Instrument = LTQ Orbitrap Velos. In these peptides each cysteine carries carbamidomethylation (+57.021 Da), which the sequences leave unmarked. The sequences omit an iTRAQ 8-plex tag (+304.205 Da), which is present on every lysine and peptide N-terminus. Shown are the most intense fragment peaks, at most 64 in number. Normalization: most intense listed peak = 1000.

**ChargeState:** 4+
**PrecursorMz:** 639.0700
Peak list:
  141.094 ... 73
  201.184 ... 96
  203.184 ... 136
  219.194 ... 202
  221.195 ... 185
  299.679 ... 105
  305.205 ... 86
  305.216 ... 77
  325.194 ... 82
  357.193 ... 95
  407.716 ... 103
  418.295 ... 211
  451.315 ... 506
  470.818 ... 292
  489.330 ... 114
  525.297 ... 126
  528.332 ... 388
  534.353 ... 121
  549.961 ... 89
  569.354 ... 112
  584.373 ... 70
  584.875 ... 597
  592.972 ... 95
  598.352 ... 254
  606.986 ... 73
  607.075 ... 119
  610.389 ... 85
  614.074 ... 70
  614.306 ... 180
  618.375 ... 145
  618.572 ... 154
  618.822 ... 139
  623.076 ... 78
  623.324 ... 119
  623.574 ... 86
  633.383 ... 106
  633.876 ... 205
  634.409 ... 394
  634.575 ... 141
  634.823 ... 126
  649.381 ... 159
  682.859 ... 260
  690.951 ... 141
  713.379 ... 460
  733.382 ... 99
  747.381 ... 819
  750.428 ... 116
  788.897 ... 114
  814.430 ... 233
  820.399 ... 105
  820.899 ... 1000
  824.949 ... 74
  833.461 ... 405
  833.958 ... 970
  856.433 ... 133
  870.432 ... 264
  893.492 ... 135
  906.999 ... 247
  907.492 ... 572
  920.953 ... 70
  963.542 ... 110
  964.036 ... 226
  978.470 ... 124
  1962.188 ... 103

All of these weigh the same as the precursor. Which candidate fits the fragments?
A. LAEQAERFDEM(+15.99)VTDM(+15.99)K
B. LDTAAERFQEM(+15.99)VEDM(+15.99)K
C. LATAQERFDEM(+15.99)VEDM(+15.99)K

Answer: A, LAEQAERFDEM(+15.99)VTDM(+15.99)K. How many b and y ions match? 16 for A, 10 for B and 11 for C.

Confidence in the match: 99%
Fragment assignments: 299.679 is y2^2+; 305.216 is tag ion; 325.194 is y3-CH4SO^2+; 357.193 is y3^2+; 407.716 is y4^2+; 418.295 is b1; 451.315 is y1; 489.330 is b2; 534.353 is y2-CH4SO; 598.352 is y2; 618.375 is b3; 623.076 is prec-CH4SO^4+; 623.324 is prec-CH4SO^4+ 13C; 623.574 is prec-CH4SO^4+ 13C2; 634.575 is prec-H2O^4+; 634.823 is prec-NH3^4+; 649.381 is y3-CH4SO; 682.859 is b9^2+; 713.379 is y3; 747.381 is b10^2+; 750.428 is y4-CH4SO; 814.430 is y4; 820.899 is b11^2+; 870.432 is b12^2+; 920.953 is b13^2+; 978.470 is b14^2+